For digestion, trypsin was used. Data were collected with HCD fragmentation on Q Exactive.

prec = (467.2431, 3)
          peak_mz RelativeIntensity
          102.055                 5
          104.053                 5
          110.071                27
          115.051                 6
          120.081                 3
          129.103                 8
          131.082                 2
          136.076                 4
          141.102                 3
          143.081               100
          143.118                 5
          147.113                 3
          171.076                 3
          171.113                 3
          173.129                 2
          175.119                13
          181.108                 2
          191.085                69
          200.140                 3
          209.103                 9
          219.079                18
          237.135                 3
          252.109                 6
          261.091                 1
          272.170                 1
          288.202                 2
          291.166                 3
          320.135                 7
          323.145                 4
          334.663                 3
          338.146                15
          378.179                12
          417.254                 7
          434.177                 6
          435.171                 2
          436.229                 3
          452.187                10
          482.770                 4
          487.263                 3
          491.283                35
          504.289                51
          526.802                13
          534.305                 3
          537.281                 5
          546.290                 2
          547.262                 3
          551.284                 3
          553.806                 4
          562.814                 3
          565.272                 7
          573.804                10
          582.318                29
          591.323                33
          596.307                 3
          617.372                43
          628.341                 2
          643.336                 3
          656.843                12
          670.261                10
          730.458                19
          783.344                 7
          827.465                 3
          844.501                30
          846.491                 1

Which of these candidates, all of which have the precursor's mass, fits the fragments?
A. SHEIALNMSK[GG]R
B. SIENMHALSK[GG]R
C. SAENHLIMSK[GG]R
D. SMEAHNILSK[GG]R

The answer is D. Matched b and y ions: 4 for A, 6 for B, 4 for C and 13 for D.

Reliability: firm
Ion assignments: 191.085 [a2] | 504.289 [y3] | 617.372 [y4] | 491.283 [y7++] | 591.323 [y9++] | 844.501 [y6] | 582.318 [y9-H2O++] | 110.071 [immonium H] | 730.458 [y5] | 219.079 [b2] | 338.146 [EAH internal] | 526.802 [y8++] | 175.119 [y1] | 656.843 [y10++] | 670.261 [b6] | 452.187 [EAHN internal] | 209.103 [AH internal] | 783.344 [b7] | 320.135 [EAH-H2O internal] | 417.254 [y2] | 252.109 [HN internal] | 102.055 [immonium E] | 104.053 [immonium M] | 482.770 [y7-NH3++] | 323.145 [AHN internal] | 487.263 [y3-NH3] | 436.229 [AHNI internal] | 181.108 [AH-CO internal] | 261.091 [ME internal]